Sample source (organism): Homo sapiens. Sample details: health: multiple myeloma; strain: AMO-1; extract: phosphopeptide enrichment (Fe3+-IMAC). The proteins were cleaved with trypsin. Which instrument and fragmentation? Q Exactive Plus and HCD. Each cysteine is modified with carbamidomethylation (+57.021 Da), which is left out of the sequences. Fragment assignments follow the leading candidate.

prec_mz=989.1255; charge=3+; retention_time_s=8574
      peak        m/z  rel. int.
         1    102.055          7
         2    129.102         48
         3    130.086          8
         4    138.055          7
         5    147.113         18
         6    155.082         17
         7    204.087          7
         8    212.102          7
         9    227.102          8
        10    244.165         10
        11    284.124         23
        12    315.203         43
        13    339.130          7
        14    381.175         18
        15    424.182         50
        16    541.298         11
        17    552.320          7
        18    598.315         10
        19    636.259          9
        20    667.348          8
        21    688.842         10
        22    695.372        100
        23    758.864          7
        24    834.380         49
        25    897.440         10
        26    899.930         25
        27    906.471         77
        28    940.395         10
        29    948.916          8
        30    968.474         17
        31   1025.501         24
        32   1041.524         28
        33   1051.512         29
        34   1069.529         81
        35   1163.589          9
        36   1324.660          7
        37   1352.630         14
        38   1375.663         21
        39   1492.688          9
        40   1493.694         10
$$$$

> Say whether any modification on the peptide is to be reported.
Yes. On the peptide: phosphorylation on T15.

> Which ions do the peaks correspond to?
y1: 147.11
y3: 315.20
y5: 541.30
y6: 598.32
y7: 695.37
y9: 906.47
y12: 1163.59
y14: 1375.66
y19++: 948.92
b5: 552.32
b6: 667.35
b8: 897.44
b9: 968.47
b10: 1069.53
b13: 1352.63
y1-H2O: 129.10
y1-NH3: 130.09
y19-H3PO4++: 899.93
y19-NH3++: 940.40
b10-H2O: 1051.51
b15-H3PO4: 1492.69
a10: 1041.52
internal-PG: 155.08
internal-PN: 212.10
internal-PE: 227.10
internal-PGE: 284.12
internal-PGPE: 381.18
Imm-E: 102.06
b15-H3PO4 iso1: 1493.69

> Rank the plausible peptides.
RAPVQDTEATPGEGT(ph)PDGSLPNPGPEPAK
Confidence in the match: firm, 98%

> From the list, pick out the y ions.
y1, y3, y5, y6, y7, y9, y12, y14 and y19.

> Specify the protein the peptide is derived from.
Class A basic helix-loop-helix protein 15 (BHLHA15, Q7RTS1), residues 11 to 39.

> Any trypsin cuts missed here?
The missed-cleavage count is 1, with no cut after R1.

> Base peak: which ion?
m/z 695.372, ion y7, the last 7 residues (PGPEPAK), charge 1+.